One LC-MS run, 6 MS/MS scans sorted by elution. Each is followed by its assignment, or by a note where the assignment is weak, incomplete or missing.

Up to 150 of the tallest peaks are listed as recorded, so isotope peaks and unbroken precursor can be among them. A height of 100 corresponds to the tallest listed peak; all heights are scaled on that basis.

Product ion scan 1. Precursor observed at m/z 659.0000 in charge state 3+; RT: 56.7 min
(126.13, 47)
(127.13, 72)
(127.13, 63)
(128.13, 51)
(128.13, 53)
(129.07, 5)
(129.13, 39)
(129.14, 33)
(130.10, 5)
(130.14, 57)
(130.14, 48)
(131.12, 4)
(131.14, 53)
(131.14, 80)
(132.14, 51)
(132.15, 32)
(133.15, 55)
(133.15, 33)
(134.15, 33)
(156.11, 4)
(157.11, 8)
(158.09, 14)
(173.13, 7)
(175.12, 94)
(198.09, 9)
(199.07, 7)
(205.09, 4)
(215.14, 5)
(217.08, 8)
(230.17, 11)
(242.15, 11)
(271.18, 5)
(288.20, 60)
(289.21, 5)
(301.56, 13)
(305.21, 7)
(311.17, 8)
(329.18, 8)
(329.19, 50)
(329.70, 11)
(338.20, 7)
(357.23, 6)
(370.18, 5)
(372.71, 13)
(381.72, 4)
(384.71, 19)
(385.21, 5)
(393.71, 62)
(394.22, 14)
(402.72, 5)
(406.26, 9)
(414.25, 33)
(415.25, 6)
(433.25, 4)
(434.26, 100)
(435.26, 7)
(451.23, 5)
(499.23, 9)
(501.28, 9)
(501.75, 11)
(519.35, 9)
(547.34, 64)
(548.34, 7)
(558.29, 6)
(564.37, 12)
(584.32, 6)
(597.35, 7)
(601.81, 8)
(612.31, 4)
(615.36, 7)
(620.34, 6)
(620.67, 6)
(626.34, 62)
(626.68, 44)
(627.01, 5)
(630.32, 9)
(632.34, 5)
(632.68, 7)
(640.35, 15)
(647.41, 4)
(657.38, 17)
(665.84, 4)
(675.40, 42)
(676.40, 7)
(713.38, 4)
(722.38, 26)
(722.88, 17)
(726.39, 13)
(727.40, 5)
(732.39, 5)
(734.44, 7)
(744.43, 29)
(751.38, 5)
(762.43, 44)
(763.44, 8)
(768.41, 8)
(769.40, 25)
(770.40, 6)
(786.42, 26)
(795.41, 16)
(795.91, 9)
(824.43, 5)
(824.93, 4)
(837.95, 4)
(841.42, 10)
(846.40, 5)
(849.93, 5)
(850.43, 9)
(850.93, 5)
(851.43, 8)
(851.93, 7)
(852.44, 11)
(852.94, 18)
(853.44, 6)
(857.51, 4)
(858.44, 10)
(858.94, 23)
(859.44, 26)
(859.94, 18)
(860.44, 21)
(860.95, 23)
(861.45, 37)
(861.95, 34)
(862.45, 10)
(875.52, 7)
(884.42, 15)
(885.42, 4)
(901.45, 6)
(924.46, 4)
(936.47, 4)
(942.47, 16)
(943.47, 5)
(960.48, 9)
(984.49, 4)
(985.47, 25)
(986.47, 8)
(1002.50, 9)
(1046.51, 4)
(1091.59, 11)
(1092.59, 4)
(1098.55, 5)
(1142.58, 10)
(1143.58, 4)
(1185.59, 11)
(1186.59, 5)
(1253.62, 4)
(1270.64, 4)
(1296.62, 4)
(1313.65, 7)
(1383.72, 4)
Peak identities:
y1 +R	175.12
y2 +I	288.20
b1 +[TMTpro]-E	434.26
b2 +I	547.34
b3 +Q	675.40
b4 +S	762.43
b5 +I	875.52
b7 +TD	1091.59
b10(2+) +ESR	732.39
y1-H2O	157.11
y1-NH3	158.09
y2-NH3	271.18
y3-H3PO4	357.23
y4-H3PO4	414.25
y6-H3PO4(2+)	329.19
y7-H3PO4	786.42
y7-H3PO4(2+)	393.71
y8-H3PO4	901.45
y8-H3PO4(2+)	451.23
y9-H3PO4	1002.50
y9-H3PO4(2+)	501.75
y10-H3PO4(2+)	558.29
y11-H3PO4(2+)	601.81
y12-H3PO4(2+)	665.84
y13-H3PO4(2+)	722.38
b4-H2O	744.43
b5-H2O	857.51
b12-H3PO4(2+)	795.41
a1	406.26
a2	519.35
a3	647.41
a4	734.44
p-H3PO4(3+)	626.34
internal-TD-H2O	199.07
internal-IT	215.14
internal-TD	217.08
internal-IQ	242.15
internal-IQS-H2O	311.17
internal-IQS	329.18
whole tag	305.21
tag reporter	126.13
tag reporter	127.13
tag reporter	127.13
tag reporter	128.13
tag reporter	128.13
tag reporter	129.13
tag reporter	129.14
tag reporter	130.14
tag reporter	130.14
tag reporter	131.14
tag reporter	131.14
tag reporter	132.14
tag reporter	132.15
tag reporter	133.15
tag reporter	133.15
tag reporter	134.15
y2 isotope	289.21
y6-H3PO4(2+) isotope	329.70
y7-H3PO4(2+) isotope	394.22
y4-H3PO4 isotope	415.25
b1 isotope	435.26
b2 isotope	548.34
p-H3PO4(3+) isotope	626.68
p-H3PO4(3+) 2nd isotope	627.01
b3 isotope	676.40
y13-H3PO4(2+) isotope	722.88
b4 isotope	763.44
b12-H3PO4(2+) isotope	795.91
b7 isotope	1092.59
What it could be:
1. [TMTpro]-EIQSITDESRGS[Phospho]IR | very high, 99%
PTMs: a TMTpro tag on the N-terminus and phosphorylation on S12
Theoretical neutral mass: 1973.9744 Da
Order not shown by the fragments: T6-D7, E8-R10, G11-S12

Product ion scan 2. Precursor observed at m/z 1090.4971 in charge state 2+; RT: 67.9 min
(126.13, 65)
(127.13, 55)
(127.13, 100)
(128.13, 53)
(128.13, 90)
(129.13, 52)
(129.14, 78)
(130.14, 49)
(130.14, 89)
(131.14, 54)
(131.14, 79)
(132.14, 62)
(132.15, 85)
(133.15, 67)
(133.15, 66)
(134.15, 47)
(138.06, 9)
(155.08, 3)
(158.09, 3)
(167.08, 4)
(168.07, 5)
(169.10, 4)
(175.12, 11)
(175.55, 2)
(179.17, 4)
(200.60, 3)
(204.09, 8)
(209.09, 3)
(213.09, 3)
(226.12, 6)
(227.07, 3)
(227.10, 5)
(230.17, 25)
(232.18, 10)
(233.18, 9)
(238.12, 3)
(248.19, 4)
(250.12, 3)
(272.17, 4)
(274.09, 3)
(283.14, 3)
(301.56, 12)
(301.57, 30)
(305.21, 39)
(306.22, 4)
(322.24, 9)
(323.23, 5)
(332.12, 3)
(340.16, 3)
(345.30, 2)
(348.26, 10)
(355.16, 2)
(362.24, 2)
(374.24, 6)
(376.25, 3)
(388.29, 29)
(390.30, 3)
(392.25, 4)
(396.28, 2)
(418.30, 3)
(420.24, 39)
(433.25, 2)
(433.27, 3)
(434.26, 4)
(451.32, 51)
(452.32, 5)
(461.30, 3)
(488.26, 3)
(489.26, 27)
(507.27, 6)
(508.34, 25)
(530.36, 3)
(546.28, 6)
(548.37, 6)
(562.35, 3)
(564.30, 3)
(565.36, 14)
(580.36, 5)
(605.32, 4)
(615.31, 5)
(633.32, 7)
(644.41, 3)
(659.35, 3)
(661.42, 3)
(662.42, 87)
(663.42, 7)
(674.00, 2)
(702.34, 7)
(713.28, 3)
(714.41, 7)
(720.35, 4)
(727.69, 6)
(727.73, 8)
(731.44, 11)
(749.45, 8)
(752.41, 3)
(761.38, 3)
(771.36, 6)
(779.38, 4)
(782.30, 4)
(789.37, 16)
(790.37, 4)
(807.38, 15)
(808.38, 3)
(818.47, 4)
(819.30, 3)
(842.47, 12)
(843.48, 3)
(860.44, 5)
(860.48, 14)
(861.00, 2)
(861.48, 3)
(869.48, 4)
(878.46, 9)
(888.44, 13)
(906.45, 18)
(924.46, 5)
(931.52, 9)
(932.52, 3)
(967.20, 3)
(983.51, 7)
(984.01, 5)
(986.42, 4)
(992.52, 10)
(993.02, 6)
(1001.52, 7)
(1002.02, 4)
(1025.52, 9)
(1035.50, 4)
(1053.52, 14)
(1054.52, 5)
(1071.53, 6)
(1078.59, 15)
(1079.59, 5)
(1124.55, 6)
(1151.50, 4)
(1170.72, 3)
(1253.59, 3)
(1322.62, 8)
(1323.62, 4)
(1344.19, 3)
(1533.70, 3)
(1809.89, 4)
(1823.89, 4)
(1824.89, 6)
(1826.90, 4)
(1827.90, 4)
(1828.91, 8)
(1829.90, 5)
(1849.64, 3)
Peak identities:
y1 +K[TMTpro]	451.32
y2 +G	508.34
y3 +G	565.36
y4 +P	662.42
b1 +[TMTpro]-D	420.24
b2 +S	507.27
b3 +G	564.30
b8	1151.50
y4-H2O	644.41
y5-H3PO4	731.44
y6-H3PO4	860.48
y7-H3PO4	931.52
y8-H3PO4	1078.59
b2-H2O	489.26
b3-H2O	546.28
b4-H3PO4	633.32
b4-H2O	713.28
b5-H3PO4	720.35
b6-H3PO4	807.38
b7-H3PO4	906.45
b7-H2O	986.42
b8-H3PO4	1053.52
b9-H3PO4	1124.55
b10-H3PO4	1253.59
a1	392.25
internal-PG	155.08
whole tag	305.21
tag reporter	126.13
tag reporter	127.13
tag reporter	127.13
tag reporter	128.13
tag reporter	128.13
tag reporter	129.13
tag reporter	129.14
tag reporter	130.14
tag reporter	130.14
tag reporter	131.14
tag reporter	131.14
tag reporter	132.14
tag reporter	132.15
tag reporter	133.15
tag reporter	133.15
tag reporter	134.15
whole tag isotope	306.22
y1 isotope	452.32
y4 isotope	663.42
b6-H3PO4 isotope	808.38
y6-H3PO4 isotope	861.48
y7-H3PO4 isotope	932.52
b8-H3PO4 isotope	1054.52
y8-H3PO4 isotope	1079.59
What it could be:
1. [TMTpro]-DSGS[Phospho]SSVFAES[Phospho]PGGK[TMTpro] | low, 60%
2. [TMTpro]-DSGSS[Phospho]SVFAES[Phospho]PGGK[TMTpro] | very low, 30%
3. [TMTpro]-DSGSSS[Phospho]VFAES[Phospho]PGGK[TMTpro] | very low, 5%
The site of the modification is ambiguous.

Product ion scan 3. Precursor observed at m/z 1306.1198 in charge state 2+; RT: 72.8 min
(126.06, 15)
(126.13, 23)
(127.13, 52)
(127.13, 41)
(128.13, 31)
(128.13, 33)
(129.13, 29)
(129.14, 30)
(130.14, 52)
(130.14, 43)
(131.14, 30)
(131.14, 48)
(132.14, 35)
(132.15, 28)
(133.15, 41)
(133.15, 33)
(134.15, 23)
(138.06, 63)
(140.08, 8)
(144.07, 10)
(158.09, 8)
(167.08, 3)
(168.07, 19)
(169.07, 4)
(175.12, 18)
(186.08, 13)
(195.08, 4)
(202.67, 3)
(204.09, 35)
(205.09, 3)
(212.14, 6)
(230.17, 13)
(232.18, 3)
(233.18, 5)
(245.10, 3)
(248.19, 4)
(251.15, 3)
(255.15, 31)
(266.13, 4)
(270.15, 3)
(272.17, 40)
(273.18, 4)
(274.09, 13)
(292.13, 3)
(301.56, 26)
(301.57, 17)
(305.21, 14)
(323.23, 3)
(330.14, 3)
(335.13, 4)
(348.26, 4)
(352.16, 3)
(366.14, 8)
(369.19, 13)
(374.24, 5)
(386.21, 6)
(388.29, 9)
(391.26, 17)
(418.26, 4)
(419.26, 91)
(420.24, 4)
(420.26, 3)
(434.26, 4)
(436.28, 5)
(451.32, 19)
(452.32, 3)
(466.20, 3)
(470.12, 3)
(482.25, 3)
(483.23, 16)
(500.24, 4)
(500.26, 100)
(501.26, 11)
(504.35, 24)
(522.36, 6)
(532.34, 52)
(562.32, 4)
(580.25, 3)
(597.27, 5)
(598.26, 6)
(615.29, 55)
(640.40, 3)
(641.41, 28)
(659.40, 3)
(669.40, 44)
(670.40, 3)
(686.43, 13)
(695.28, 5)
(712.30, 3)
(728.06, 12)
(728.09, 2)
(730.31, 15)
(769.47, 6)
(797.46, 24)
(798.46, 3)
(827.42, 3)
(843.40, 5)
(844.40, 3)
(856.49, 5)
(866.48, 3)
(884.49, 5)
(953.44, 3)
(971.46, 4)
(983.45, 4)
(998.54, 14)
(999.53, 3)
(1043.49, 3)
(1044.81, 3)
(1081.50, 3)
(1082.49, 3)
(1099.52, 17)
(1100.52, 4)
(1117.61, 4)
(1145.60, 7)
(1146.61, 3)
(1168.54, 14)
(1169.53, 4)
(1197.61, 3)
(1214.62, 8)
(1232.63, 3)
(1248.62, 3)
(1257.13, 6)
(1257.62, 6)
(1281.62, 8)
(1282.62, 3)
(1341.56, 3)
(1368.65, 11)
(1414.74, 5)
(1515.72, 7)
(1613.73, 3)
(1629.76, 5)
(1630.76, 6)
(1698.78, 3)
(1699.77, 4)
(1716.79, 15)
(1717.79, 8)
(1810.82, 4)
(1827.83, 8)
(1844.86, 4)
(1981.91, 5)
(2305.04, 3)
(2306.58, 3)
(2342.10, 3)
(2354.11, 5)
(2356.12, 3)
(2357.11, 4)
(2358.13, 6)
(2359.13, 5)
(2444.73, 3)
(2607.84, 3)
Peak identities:
y1 +R	175.12
y2 +P	272.17
y3 +N	386.21
y4 +N	500.26
y5 +D	615.29
y6 +D	730.31
y7 +I	843.40
y8 +Q	971.46
y10 +GA	1099.52
b1 +[TMTpro]-N	419.26
b2 +L	532.34
b3 +H	669.40
b4 +Q	797.46
b5 +S	884.49
b6 +N	998.54
b7 +F	1145.60
b8 +S	1232.63
y1-NH3	158.09
y2-NH3	255.15
y3-NH3	369.19
y4-H2O	482.25
y4-NH3	483.23
y5-H2O	597.27
y5-NH3	598.26
y6-H2O	712.30
y8-H2O	953.44
y10-H2O	1081.50
y10-NH3	1082.49
y11-H3PO4	1168.54
y12-H3PO4	1281.62
y13-H3PO4	1368.65
y14-H3PO4	1515.72
y15-H3PO4	1629.76
y16-H3PO4	1716.79
y17-H3PO4	1844.86
y18-H3PO4	1981.91
b5-H2O	866.48
b8-H2O	1214.62
b10-H3PO4	1414.74
a1	391.26
a2	504.35
a3	641.41
a4	769.47
a5	856.49
a7	1117.61
p-H3PO4(2+)	1257.13
internal-LH	251.15
internal-HQ	266.13
internal-QSN	330.14
whole tag	305.21
tag reporter	126.13
tag reporter	127.13
tag reporter	127.13
tag reporter	128.13
tag reporter	128.13
tag reporter	129.13
tag reporter	129.14
tag reporter	130.14
tag reporter	130.14
tag reporter	131.14
tag reporter	131.14
tag reporter	132.14
tag reporter	132.15
tag reporter	133.15
tag reporter	133.15
tag reporter	134.15
y2 isotope	273.18
b1 isotope	420.26
y4 isotope	501.26
b3 isotope	670.40
b4 isotope	798.46
y7 isotope	844.40
b6 isotope	999.53
y10 isotope	1100.52
b7 isotope	1146.61
y11-H3PO4 isotope	1169.53
p-H3PO4(2+) isotope	1257.62
y12-H3PO4 isotope	1282.62
y15-H3PO4 isotope	1630.76
y16-H3PO4 isotope	1717.79
What it could be:
1. [TMTpro]-NLHQSNFSLS[Phospho]GAQIDDNNPR | very high, 99%
PTMs: a TMTpro tag on the N-terminus and phosphorylation on S10
Theoretical neutral mass: 2610.2148 Da
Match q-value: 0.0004
Order not shown by the fragments: L9-S10, G11-A12

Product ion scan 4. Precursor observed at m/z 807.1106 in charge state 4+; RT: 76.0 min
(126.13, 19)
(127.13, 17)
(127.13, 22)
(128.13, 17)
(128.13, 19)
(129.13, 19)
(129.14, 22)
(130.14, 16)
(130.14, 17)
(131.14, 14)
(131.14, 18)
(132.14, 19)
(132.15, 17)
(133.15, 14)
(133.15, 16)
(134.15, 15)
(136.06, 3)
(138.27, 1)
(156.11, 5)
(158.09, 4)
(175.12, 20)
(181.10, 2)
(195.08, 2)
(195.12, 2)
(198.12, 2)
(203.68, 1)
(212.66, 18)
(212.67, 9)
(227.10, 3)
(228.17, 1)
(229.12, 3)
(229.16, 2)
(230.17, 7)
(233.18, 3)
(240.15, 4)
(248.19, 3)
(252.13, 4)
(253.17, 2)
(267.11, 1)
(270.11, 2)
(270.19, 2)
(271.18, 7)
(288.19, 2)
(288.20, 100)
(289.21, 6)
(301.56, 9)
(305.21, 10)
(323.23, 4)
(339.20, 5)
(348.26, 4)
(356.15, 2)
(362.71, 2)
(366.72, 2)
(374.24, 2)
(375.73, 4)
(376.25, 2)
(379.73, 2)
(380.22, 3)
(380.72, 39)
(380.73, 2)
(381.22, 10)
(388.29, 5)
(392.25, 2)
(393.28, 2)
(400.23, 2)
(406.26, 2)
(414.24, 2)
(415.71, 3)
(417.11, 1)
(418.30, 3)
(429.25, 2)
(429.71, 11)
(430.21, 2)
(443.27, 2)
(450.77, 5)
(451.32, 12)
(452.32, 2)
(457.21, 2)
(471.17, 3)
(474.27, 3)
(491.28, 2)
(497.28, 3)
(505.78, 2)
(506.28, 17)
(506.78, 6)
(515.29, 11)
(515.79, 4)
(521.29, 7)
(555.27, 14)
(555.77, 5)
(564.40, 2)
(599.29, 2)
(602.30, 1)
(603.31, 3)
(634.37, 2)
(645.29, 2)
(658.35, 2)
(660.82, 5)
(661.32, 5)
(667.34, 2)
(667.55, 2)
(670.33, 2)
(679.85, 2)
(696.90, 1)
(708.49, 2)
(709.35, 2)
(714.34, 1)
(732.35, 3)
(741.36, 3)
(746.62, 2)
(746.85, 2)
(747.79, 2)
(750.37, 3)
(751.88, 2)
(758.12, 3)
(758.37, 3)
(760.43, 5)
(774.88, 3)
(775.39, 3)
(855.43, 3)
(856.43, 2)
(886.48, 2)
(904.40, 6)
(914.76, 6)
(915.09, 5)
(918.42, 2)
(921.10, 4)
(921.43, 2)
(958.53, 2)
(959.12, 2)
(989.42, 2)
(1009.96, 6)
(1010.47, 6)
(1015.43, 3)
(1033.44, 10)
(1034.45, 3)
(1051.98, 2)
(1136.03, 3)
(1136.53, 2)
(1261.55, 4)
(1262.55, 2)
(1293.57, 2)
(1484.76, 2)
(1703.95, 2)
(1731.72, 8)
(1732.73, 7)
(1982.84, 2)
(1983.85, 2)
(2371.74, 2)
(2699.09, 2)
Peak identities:
y1 +R	175.12
y2 +L	288.20
y4 +AD	474.27
y5 +E	603.31
y6 +E	732.35
y11(2+)	660.82
y13(2+) +LD	774.88
y17(2+)	1009.96
b1 +[TMTpro]-T	406.26
b2 +D	521.29
b3(2+) +R	339.20
b4(2+) +T[Phospho]	429.71
y1-NH3	158.09
y2-H2O	270.19
y2-NH3	271.18
y6-H2O	714.34
b4-H3PO4	760.43
b4-H3PO4(2+)	380.72
b5-H3PO4(2+)	429.25
b13-H3PO4(2+)	904.40
internal-PE	227.10
internal-DL	229.12
internal-PEE	356.15
internal-PEED	471.17
whole tag	305.21
tag reporter	126.13
tag reporter	127.13
tag reporter	127.13
tag reporter	128.13
tag reporter	128.13
tag reporter	129.13
tag reporter	129.14
tag reporter	130.14
tag reporter	130.14
tag reporter	131.14
tag reporter	131.14
tag reporter	132.14
tag reporter	132.15
tag reporter	133.15
tag reporter	133.15
tag reporter	134.15
y2 isotope	289.21
b4-H3PO4(2+) isotope	381.22
b4(2+) isotope	430.21
y11(2+) isotope	661.32
y13(2+) isotope	775.39
y17(2+) isotope	1010.47
What it could be:
1. [TMTpro]-TDRT[Phospho]PAT[Phospho]PEEDLDETTTREEADLR | very high, 99%
PTMs: a TMTpro tag on the N-terminus, phosphorylation on T4 and phosphorylation on T7
Theoretical neutral mass: 3224.4084 Da
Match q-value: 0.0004
Order not shown by the fragments: P5-T7, P8-D11, L12-D13, E14-R18, A21-D22

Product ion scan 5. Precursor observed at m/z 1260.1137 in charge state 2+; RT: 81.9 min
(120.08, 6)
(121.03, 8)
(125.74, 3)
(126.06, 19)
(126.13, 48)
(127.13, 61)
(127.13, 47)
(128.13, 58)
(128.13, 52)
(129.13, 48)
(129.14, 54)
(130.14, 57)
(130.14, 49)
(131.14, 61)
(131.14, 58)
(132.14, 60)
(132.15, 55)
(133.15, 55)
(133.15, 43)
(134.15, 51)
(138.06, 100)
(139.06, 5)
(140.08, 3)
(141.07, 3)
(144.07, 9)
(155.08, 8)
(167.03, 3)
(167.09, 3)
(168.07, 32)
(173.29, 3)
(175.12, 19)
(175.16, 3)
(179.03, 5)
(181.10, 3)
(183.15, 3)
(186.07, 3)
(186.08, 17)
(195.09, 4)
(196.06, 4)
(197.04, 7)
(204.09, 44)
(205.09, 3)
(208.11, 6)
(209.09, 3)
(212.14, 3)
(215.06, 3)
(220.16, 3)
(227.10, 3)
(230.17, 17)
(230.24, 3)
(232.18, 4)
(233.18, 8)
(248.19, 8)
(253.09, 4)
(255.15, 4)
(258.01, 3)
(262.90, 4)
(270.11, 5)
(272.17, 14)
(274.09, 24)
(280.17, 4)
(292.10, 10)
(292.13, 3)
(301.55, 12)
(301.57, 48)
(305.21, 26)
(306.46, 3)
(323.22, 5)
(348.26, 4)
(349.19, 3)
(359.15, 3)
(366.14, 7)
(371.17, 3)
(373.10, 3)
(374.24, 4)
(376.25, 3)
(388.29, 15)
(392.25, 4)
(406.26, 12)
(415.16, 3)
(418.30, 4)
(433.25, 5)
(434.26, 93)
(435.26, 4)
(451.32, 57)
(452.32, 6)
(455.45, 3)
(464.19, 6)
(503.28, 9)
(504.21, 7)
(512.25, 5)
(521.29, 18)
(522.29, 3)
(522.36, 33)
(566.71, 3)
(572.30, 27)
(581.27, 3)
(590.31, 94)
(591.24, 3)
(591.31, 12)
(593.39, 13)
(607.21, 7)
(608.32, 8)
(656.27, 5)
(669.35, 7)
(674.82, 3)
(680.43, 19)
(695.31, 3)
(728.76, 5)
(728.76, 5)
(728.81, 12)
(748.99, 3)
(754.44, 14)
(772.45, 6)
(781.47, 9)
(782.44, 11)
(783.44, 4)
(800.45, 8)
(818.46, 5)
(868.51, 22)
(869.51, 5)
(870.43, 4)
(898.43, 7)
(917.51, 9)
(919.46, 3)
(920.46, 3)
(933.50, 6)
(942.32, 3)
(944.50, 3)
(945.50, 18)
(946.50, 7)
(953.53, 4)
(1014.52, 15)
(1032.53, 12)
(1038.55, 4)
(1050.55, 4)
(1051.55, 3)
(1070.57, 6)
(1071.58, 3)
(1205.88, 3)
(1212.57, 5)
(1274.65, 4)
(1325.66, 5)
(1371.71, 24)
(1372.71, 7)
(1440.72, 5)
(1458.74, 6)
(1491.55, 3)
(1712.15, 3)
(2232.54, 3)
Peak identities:
y1 +K[TMTpro]	451.32
y2 +A	522.36
y3 +A	593.39
y4 +S	680.43
y5 +T	781.47
y6 +S	868.51
y8 +SD	1070.57
y10 +GF	1274.65
y11 +P	1371.71
b1 +[TMTpro]-E	434.26
b2 +S	521.29
b3 +S	608.32
b5 +PL	818.46
y12-H3PO4	1440.72
b2-H2O	503.28
b3-H2O	590.31
b5-H2O	800.45
b7-H3PO4	1050.55
a1	406.26
internal-GFS	292.13
internal-PGFSD	504.21
internal-PGFSDS	591.24
immonium F	120.08
whole tag	305.21
tag reporter	126.13
tag reporter	127.13
tag reporter	127.13
tag reporter	128.13
tag reporter	128.13
tag reporter	129.13
tag reporter	129.14
tag reporter	130.14
tag reporter	130.14
tag reporter	131.14
tag reporter	131.14
tag reporter	132.14
tag reporter	132.15
tag reporter	133.15
tag reporter	133.15
tag reporter	134.15
b1 isotope	435.26
y1 isotope	452.32
b2 isotope	522.29
b3-H2O isotope	591.31
y6 isotope	869.51
b7-H3PO4 isotope	1051.55
y8 isotope	1071.58
y11 isotope	1372.71
What it could be:
1. [TMTpro]-ESSPLYS[Phospho]PGFSDSTSAAK[TMTpro] | moderate, 65%
2. [TMTpro]-ESS[Phospho]PLYSPGFSDSTSAAK[TMTpro] | very low, 30%
The site of the modification is ambiguous.

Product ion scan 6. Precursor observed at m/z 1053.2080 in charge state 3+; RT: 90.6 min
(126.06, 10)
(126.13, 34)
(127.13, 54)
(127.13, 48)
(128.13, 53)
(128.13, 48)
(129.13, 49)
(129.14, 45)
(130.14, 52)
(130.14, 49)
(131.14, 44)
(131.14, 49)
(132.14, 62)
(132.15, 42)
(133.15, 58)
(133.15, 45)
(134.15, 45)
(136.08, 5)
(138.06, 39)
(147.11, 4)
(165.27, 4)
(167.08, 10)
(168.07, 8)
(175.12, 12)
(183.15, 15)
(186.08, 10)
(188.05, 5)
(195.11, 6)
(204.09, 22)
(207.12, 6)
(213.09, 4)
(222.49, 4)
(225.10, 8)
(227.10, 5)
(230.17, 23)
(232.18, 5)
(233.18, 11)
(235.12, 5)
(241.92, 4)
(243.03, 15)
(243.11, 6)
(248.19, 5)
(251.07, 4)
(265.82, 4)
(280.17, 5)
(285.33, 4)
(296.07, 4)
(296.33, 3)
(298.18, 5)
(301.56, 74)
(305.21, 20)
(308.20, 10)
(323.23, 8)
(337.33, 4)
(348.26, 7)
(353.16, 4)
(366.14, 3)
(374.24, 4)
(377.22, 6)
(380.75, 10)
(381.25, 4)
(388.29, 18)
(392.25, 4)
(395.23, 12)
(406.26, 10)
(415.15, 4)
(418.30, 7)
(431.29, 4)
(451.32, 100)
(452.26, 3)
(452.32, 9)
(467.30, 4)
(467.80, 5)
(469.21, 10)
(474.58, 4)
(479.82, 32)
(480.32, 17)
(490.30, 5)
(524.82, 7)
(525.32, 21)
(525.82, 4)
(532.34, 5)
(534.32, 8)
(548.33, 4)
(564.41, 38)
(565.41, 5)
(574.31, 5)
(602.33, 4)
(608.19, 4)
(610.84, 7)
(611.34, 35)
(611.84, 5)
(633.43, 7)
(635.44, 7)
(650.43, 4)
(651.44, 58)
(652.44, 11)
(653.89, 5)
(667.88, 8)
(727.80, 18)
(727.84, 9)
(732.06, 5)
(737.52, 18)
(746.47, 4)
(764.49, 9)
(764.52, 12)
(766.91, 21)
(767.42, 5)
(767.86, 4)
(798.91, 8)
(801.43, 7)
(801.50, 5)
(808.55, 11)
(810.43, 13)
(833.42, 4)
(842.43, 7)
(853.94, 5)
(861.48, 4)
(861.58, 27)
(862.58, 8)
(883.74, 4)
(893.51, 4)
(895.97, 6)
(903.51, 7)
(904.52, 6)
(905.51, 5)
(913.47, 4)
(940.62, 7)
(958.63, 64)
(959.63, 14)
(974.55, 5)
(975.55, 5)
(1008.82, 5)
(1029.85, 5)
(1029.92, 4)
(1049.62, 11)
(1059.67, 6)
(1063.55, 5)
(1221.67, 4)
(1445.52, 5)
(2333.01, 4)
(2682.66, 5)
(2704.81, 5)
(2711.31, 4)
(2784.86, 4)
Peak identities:
y1 +K[TMTpro]	451.32
y2 +I	564.41
y3 +S	651.44
y4 +I	764.52
y5 +P	861.58
y5(2+)	431.29
y6 +P	958.63
y6(2+)	479.82
y7 +T	1059.67
b1 +[TMTpro]-K[TMTpro]	737.52
b2 +A	808.55
b5(2+) +GS[Phospho]D	574.31
y3-H2O	633.43
y6-H2O	940.62
b4-H3PO4(2+)	467.80
b5-H3PO4	1049.62
b5-H3PO4(2+)	525.32
b7-H3PO4	1221.67
b7-H3PO4(2+)	611.34
b8-H3PO4(2+)	667.88
b10-H3PO4(2+)	798.91
b11-H3PO4(2+)	842.43
internal-PP	195.11
internal-PIS-H2O	280.17
internal-AGS[Phospho]	296.07
internal-PIS	298.18
internal-PPI	308.20
internal-PPIS	395.23
whole tag	305.21
tag reporter	126.13
tag reporter	127.13
tag reporter	127.13
tag reporter	128.13
tag reporter	128.13
tag reporter	129.13
tag reporter	129.14
tag reporter	130.14
tag reporter	130.14
tag reporter	131.14
tag reporter	131.14
tag reporter	132.14
tag reporter	132.15
tag reporter	133.15
tag reporter	133.15
tag reporter	134.15
y1 isotope	452.32
y6(2+) isotope	480.32
b5-H3PO4(2+) isotope	525.82
y2 isotope	565.41
b7-H3PO4(2+) isotope	611.84
y3 isotope	652.44
y5 isotope	862.58
y6 isotope	959.63
What it could be:
1. [TMTpro]-K[TMTpro]AGS[Phospho]DGDIM[Oxidation]DSSTETPPISIK[TMTpro] | very high, 99%
PTMs: a TMTpro tag on the N-terminus, a TMTpro tag on K1, phosphorylation on S4, oxidation on M9 and a TMTpro tag on K21
Theoretical neutral mass: 3156.6083 Da
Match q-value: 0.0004
Order not shown by the fragments: G3-D5, G6-E14

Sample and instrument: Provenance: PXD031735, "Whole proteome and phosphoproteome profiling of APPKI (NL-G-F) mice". The sample is from Mus musculus. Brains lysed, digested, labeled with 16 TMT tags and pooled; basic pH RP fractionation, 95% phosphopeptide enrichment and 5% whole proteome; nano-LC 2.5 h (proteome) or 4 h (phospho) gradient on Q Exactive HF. Experimental condition: material: brain. Digestion was done with trypsin. Instrument = Q Exactive HF; fragmentation = HCD.